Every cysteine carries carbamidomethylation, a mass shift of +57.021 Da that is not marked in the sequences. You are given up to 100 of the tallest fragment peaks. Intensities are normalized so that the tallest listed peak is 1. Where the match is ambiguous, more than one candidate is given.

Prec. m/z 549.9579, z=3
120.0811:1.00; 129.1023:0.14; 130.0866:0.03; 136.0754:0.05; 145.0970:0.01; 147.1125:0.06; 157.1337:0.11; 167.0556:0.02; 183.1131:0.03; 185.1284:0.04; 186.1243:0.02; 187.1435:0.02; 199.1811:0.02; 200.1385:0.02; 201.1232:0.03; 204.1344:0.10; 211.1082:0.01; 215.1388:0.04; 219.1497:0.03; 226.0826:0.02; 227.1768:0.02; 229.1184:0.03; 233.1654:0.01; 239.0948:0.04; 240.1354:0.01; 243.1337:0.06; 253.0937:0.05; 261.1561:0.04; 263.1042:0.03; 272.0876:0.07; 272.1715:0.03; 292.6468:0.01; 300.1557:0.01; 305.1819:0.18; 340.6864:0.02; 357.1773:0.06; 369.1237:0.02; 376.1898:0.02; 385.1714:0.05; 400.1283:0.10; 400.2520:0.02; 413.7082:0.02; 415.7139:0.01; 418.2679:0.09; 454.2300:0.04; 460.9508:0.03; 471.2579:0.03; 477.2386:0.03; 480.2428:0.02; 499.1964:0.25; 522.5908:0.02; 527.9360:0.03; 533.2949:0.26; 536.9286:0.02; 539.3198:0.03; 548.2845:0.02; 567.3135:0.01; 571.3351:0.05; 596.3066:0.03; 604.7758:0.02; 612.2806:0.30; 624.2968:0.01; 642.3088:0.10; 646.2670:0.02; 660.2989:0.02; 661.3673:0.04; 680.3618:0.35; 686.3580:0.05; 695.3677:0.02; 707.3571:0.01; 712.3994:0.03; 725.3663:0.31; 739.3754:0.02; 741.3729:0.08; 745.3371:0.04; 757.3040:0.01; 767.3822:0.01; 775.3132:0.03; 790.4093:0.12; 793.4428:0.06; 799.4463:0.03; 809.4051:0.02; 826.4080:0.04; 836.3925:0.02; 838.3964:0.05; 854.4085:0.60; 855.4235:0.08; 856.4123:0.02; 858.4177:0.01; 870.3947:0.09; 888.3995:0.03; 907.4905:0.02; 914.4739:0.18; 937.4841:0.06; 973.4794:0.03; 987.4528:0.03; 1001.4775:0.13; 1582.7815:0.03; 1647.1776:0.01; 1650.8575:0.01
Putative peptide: (+27.99)-ENIKEVNIFDITGK (probable)
Elemental formula: C73H118N18O25
Monoisotopic mass: 1646.8516 Da
Precursor error: +0.2 ppm
Bond coverage: 11 of 13
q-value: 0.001
Protein's organism: Flavobacterium johnsoniae
Ion assignments:
147.1125,y1
204.1344,y2
305.1819,y3
418.2679,y4
533.2949,y5
680.3618,y6
340.6864,y6++
793.4428,y7
907.4905,y8
272.0876,b2
385.1714,b3
642.3088,b5
741.3729,b6
855.4235,b7
129.1023,y1-H2O
130.0866,y1-NH3
186.1243,y2-H2O
400.2520,y4-H2O
201.1232,y4-NH3++
624.2968,b5-H2O
838.3964,b7-NH3
357.1773,a3
376.1898,IFD internal
471.2579,KEVN internal
120.0811,imm. F

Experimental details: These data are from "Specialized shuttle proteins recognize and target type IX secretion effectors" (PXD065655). The biological source of the sample is Flavobacterium johnsoniae. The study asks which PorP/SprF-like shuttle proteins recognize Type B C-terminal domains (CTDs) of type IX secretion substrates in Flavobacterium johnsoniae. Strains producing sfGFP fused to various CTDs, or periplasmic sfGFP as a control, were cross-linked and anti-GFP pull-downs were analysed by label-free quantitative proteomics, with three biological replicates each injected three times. Sample conditions: strain: CJ1827 (streptomycin-resistant derivative of ATCC 17061); material: cell lysate; medium: Casitone Yeast Extract (CYE); extract: anti-GFP co-immunoprecipitation after DSSO cross-linking. Digestion of the proteins employed trypsin. Spectra were acquired on Q Exactive Plus. These are deconvoluted peaks, so an ion of higher charge, the precursor included, can appear at its 1+ m/z.